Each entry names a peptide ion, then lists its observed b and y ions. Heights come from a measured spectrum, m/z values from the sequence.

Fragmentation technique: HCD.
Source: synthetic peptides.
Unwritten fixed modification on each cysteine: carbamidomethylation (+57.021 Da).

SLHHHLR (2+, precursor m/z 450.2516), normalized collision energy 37
175.12, 440 "y1+";
281.66, 300 "y4++";
288.20, 210 "y2+";
338.18, 180 "b3+";
350.19, 230 "y5++";
425.26, 560 "y3+";
475.24, 40 "b4+";
562.32, 1000 "y4+";
699.38, 220 "y5+"

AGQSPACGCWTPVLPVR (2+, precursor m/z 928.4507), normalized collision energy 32
129.07, 80 "b2+";
175.12, 400 "y1+";
257.12, 170 "b3+";
274.19, 50 "y2+";
344.16, 150 "b4+";
371.24, 720 "y3+";
484.32, 210 "y4+";
512.25, 60 "b6+";
583.39, 50 "y5+";
680.45, 1000 "y6+";
756.88, 350 "y13++";
781.49, 300 "y7+";
800.39, 50 "y14++";
967.57, 300 "y8+";
1127.60, 200 "y9+";
1184.62, 440 "y10+";
1344.66, 390 "y11+";
1415.69, 170 "y12+";
1512.74, 680 "y13+";
1599.78, 100 "y14+"

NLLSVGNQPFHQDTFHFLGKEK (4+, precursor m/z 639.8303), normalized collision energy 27
147.11, 75 "y1+";
228.13, 388 "b2+";
276.16, 30 "y2+";
341.22, 269 "b3+";
429.75, 45 "y7++";
461.27, 30 "y4+";
496.25, 30 "y12+++";
553.80, 90 "y9++";
574.36, 45 "y5+";
611.32, 60 "y10++";
658.33, 60 "y16+++";
675.35, 30 "y11++";
677.33, 492 "y17+++";
710.36, 433 "y18+++";
721.42, 75 "y6+";
739.37, 1000 "y19+++";
743.88, 90 "y12++";
776.38, 75 "b14++";
777.06, 955 "y20+++";
817.41, 75 "y13++";
849.92, 30 "b15++";
858.48, 45 "y7+";
865.94, 657 "y14++";
929.97, 45 "y15++";
986.99, 30 "y16++";
1015.50, 478 "y17++";
1065.03, 75 "y18++";
1106.60, 30 "y9+";
1108.55, 75 "y19++";
1221.63, 30 "y10+"

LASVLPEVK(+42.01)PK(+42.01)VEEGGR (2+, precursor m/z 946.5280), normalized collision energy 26
185.13, 20 "b2+";
272.16, 40 "b3+";
289.16, 10 "y3+";
371.23, 190 "b4+";
418.20, 20 "y4+";
484.31, 80 "b5+";
542.29, 10 "y9++";
547.25, 30 "y5+";
591.83, 10 "y10++";
646.32, 10 "y6+";
704.88, 540 "y12++";
761.42, 160 "y13++";
809.48, 20 "b8+";
913.47, 340 "y8+";
979.58, 20 "b9+";
1083.58, 150 "y9+";
1182.65, 60 "y10+";
1311.69, 40 "y11+";
1408.74, 1000 "y12+";
1521.83, 80 "y13+"

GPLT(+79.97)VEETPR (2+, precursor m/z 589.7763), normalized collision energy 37
155.08, 840 "b2+";
175.12, 190 "y1+";
268.17, 90 "b3+";
272.17, 240 "y2+";
373.22, 230 "y3+";
502.26, 330 "y4+";
631.30, 1000 "y5+";
730.37, 500 "y6+"

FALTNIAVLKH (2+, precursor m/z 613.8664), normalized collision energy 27
156.08, 830 "y1+";
219.11, 1000 "b2+";
284.17, 220 "y2+";
332.20, 270 "b3+";
397.26, 270 "y3+";
397.75, 50 "y7++";
433.24, 140 "b4+";
448.27, 220 "y8++";
496.32, 210 "y4+";
504.81, 860 "y9++";
540.33, 340 "y10++";
547.29, 100 "b5+";
567.36, 540 "y5+";
660.37, 120 "b6+";
680.45, 190 "y6+";
731.41, 50 "b7+";
794.49, 360 "y7+";
830.48, 90 "b8+";
895.54, 580 "y8+";
943.56, 60 "b9+";
1008.62, 310 "y9+";
1071.66, 30 "b10+";
1079.66, 60 "y10+"

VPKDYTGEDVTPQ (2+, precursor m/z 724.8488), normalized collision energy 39
147.08, 220 "y1+";
197.13, 40 "b2+";
244.13, 1000 "y2+";
325.22, 30 "b3+";
345.18, 60 "y3+";
440.25, 50 "b4+";
503.23, 20 "b9++";
603.31, 30 "b5+";
704.36, 30 "b6+";
761.38, 20 "b7+";
890.43, 30 "b8+";
1005.45, 110 "b9+";
1104.52, 20 "b10+";
1205.57, 10 "b11+"

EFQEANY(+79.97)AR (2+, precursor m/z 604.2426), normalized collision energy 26
175.12, 60 "y1+";
246.16, 160 "y2+";
277.12, 90 "b2+";
302.12, 20 "y4++";
337.64, 80 "y5++";
405.18, 110 "b3+";
466.19, 220 "y7++";
489.19, 250 "y3+";
534.22, 50 "b4+";
539.72, 80 "y8++";
603.23, 690 "y4+";
605.26, 20 "b5+";
674.27, 1000 "y5+";
803.31, 670 "y6+";
931.37, 50 "y7+"

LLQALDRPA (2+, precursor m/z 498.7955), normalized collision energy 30
187.11, 131 "y2+";
227.18, 374 "b2+";
286.16, 141 "y5++";
343.21, 212 "y3+";
355.23, 202 "b3+";
385.71, 131 "y7++";
426.27, 91 "b4+";
442.25, 71 "y8++";
458.24, 434 "y4+";
571.32, 485 "y5+";
642.36, 1000 "y6+";
770.42, 899 "y7+";
810.48, 40 "b7+";
883.50, 81 "y8+"